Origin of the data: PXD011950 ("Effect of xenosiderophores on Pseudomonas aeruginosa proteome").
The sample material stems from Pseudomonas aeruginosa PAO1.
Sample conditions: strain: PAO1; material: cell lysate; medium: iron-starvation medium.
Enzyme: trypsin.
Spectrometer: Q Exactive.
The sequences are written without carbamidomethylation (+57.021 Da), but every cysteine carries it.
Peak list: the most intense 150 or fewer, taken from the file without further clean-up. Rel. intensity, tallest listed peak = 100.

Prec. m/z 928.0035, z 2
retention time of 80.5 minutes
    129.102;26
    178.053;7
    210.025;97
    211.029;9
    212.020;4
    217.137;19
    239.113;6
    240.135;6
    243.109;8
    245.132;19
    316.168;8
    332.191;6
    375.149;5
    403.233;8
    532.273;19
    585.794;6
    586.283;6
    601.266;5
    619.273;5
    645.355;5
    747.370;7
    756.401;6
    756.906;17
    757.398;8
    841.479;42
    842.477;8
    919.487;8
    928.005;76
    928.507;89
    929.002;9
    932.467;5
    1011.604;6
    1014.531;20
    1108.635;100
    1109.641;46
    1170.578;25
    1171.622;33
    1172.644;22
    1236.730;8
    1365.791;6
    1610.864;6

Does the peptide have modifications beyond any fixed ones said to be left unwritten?
No, none to report.

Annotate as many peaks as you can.
y3 +NAK = 332.191 | y4 +A = 403.233 | y5 +E = 532.273 | y6 +I = 645.355 | y8 +PV = 841.479 | y11 +PGI = 1108.635 | y12 +K = 1236.730 | y13 +E = 1365.791 | y16 +ASS = 1610.864 | b2 +MI = 245.132 | b3 +A = 316.168 | b6 +SSE = 619.273 | b7 +K = 747.370 | b10 +PGI = 1014.531 | y1-H2O = 129.102 | b6-H2O = 601.266 | a2 = 217.137 | p-NH3^2 = 919.487 | p^2 = 928.005 | ASSE internal = 375.149 | y8+i = 842.477 | p^2+i = 928.507 | p^2+2i = 929.002 | y11+i = 1109.641

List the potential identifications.
MIASSEKPGIPVIEANAK
Est. probability: 99%

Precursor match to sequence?
theoretical_mz=928.0033; error=+0.2 ppm.